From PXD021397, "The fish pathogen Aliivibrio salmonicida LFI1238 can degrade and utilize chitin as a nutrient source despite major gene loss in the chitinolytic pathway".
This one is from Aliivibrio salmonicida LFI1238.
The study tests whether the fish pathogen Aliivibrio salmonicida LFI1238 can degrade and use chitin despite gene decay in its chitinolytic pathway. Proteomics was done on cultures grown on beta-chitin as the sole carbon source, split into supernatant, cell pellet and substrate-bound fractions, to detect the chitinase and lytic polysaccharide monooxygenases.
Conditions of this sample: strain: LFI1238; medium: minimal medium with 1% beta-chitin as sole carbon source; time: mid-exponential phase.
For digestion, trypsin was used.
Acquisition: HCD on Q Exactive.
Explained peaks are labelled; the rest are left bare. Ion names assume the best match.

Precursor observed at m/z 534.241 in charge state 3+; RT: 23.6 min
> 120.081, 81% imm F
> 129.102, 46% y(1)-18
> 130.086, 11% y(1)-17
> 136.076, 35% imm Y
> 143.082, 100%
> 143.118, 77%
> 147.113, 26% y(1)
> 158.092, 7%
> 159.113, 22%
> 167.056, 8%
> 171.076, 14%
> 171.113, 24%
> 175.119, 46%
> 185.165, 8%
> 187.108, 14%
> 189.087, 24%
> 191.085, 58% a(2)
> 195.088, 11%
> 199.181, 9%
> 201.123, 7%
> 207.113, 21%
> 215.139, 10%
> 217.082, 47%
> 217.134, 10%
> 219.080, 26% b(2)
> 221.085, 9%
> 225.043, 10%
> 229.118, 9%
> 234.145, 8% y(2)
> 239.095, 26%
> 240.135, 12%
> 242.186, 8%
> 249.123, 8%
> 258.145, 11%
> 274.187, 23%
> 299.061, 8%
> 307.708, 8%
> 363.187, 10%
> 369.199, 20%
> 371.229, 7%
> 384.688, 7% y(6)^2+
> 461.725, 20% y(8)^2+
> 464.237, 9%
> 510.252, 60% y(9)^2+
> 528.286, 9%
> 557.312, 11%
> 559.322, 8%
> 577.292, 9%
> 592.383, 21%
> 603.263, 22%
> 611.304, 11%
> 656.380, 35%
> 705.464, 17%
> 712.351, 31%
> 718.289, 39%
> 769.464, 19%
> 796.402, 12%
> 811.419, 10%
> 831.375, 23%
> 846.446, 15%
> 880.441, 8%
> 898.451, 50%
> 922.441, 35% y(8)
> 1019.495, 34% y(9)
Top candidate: SMSEFPPGHFYSSK, 90%
Modified residues: none
Formula: C73H101N17O22S
Calculated monoisotopic mass: 1599.7028 Da
Intensity explained: 31%
From protein: asparagine synthase (glutamine-hydrolyzing) (asnB, B6EHL2)
Position in protein: 171-184